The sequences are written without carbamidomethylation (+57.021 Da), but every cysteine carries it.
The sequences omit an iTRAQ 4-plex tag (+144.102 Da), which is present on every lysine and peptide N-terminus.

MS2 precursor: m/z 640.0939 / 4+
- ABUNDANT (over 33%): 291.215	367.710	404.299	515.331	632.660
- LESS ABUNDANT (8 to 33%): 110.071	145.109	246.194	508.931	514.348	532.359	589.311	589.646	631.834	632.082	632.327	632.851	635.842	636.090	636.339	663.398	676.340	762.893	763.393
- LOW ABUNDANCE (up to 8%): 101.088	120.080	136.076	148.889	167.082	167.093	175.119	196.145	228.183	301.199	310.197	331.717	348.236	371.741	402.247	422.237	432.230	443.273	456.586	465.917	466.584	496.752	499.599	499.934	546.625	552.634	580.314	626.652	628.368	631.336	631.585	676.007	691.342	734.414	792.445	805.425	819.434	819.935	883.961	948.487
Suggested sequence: AMKDEEKMELQEMQLK (prob. 0.50); else AMKDEEKMEIQEMQLK (prob. 0.50)
Measured neutral mass: 2556.346 Da
Annotation for the leading candidate: 145.11 whole tag | 291.22 y1 | 310.20 b3 2+ | 367.71 b4 2+ | 402.25 int. EK | 404.30 y2 | 422.24 b7 3+ | 432.23 b5 2+ | 465.92 b8 3+ | 496.75 b6 2+ | 508.93 b9 3+ | 514.35 y3-H2O | 515.33 y3-NH3 | 532.36 y3 | 546.63 b10 3+ | 589.31 b11 3+ | 589.65 b11 3+ M+1 | 632.33 b12 3+ | 632.66 b12 3+ M+1 | 632.85 b7 2+ | 635.84 precursor-NH3 4+ | 663.40 y4 | 676.01 b13 3+ | 676.34 b13 3+ M+1 | 734.41 b4 | 762.89 b9 2+ | 763.39 b9 2+ M+1 | 792.45 y5 | 819.43 b10 2+ | 819.94 b10 2+ M+1

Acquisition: Taxon: Homo sapiens. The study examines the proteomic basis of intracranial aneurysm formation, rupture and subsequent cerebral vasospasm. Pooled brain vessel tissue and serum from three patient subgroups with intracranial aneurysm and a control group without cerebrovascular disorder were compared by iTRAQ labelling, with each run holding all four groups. Pooled tissue disrupted in liquid nitrogen, lysed in 0.5% SDS/100 mM TEAB, BCA assay; serum pooled and depleted with MARS-14 column; iTRAQ labelling; LC-MS/MS on LTQ Orbitrap. Conditions of this sample: material: brain vessel tissue; groups in itraq mix: control and three intracranial aneurysm subgroups (pooled). Digested with trypsin. Measured on LTQ Orbitrap (HCD).